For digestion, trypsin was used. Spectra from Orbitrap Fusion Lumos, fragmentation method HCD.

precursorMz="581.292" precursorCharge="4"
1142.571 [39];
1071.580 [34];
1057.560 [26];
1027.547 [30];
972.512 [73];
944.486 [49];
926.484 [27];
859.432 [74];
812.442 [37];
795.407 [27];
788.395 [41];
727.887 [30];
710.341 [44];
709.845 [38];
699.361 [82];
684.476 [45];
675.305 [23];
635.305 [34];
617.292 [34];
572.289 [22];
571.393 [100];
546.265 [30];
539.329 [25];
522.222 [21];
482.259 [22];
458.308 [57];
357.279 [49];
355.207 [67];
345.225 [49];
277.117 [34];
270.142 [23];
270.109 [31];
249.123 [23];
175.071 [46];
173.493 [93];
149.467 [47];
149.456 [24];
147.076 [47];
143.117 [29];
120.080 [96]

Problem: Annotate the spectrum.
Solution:
| m/z | ion |
|---|---|
| 120.080 | F immonium |
| 699.361 | y6 |
| 355.207 | y3 |
| 710.341 | y12^2 isotope |
| 1142.571 | y10 |
| 709.845 | y12^2 |
| 812.442 | y7 |
| 617.292 | b6-H2O |
| 635.305 | b6 |
| 270.109 | b3-H2O |
| 1027.547 | y9 |
| 795.407 | y7-NH3 |
| 926.484 | y8 |
| 539.329 | y5 |
| 522.222 | b5 |

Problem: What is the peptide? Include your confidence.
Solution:
#1 ASEAYLVGLFEDTNLC[+57.0215]AIHAK (prob. 99%)

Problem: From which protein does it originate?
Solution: Histone H3.3 (H3-3a, P84244), residues 96 to 116; the same sequence is also encoded elsewhere (other genes: 6).